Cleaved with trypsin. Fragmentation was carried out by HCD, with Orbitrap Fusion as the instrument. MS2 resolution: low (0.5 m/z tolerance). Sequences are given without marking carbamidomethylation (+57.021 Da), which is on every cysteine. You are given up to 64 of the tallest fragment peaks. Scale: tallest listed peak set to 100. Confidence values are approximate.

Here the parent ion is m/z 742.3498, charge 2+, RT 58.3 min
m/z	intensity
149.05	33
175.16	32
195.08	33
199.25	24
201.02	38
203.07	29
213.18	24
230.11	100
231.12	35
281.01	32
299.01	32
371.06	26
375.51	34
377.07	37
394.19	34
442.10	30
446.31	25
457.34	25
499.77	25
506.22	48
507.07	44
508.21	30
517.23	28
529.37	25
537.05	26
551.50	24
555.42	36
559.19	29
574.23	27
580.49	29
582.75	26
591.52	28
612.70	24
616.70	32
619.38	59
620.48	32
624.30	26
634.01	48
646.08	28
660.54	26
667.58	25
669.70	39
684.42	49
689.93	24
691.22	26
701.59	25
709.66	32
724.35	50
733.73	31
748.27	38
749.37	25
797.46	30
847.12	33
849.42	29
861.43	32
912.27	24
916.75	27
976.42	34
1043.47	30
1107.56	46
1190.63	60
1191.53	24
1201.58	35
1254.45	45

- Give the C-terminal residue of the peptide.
  R (arginine).

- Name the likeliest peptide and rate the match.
  TQM(+15.99)MDLELAM(+15.99)LR, 0.98

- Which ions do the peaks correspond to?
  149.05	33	?
175.16	32	y1
195.08	33	?
199.25	24	?
201.02	38	?
203.07	29	?
213.18	24	b2-NH3
230.11	100	b2
231.12	35	?
281.01	32	?
299.01	32	?
371.06	26	?
375.51	34	?
377.07	37	b3
394.19	34	?
442.10	30	?
446.31	25	?
457.34	25	?
499.77	25	?
506.22	48	y4
507.07	44	?
508.21	30	?
517.23	28	?
529.37	25	?
537.05	26	?
551.50	24	?
555.42	36	?
559.19	29	?
574.23	27	?
580.49	29	?
582.75	26	?
591.52	28	?
612.70	24	?
616.70	32	?
619.38	59	y5
620.48	32	y5 M+1
624.30	26	?
634.01	48	?
646.08	28	?
660.54	26	?
667.58	25	?
669.70	39	?
684.42	49	?
689.93	24	?
691.22	26	?
701.59	25	?
709.66	32	?
724.35	50	?
733.73	31	?
748.27	38	y6
749.37	25	?
797.46	30	?
847.12	33	?
849.42	29	?
861.43	32	y7
912.27	24	?
916.75	27	?
976.42	34	y8
1043.47	30	?
1107.56	46	y9
1190.63	60	?
1191.53	24	?
1201.58	35	?
1254.45	45	y10